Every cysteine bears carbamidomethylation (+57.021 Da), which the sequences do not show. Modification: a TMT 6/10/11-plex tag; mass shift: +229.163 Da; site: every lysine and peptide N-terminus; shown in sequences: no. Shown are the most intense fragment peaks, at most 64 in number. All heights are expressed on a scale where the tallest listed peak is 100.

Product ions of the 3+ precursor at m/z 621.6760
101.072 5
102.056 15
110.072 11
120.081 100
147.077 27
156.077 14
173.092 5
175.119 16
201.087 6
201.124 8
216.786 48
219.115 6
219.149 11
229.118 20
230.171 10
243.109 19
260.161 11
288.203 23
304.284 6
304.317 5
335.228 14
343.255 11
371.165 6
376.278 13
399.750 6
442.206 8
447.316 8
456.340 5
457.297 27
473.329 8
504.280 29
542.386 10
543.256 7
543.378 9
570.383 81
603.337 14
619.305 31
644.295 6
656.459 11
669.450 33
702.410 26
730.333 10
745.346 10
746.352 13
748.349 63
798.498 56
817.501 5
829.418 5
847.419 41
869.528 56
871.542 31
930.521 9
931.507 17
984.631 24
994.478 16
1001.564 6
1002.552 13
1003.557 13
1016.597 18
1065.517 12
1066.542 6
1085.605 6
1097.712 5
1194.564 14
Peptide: LNLVEAFVEDSELR
How sure: 99%
PTMs: only the fixed ones; Formula: C80[13C]4H136N19[15N]O27; Monoisotopic mass: 1861.9988 Da; Intensity explained: 61%; From protein: DNA mismatch repair protein Msh2 (Msh2, P54275); Location: 360-373
Assignments:
y1	175.119
y2	288.203
y4	504.280
y5	619.305
y6	748.349
y7	847.419
y8	994.478
y9	1065.517
y10	1194.564
b1	343.255
b2	457.297
b3	570.383
b4	669.450
b5	798.498
b6	869.528
b7	1016.597
y6-H2O	730.333
a3	542.386
internal EA-CO	173.092
internal EA	201.087
internal VE-CO	201.124
internal AF	219.115
internal VE	229.118
Imm-E	102.056
Imm-F	120.081
intact tag	230.171

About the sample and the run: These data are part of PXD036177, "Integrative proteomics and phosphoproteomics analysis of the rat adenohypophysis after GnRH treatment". This one is from Rattus norvegicus. For digestion, trypsin was used. For these measurements the instrument was Q Exactive HF and fragmentation was done by HCD.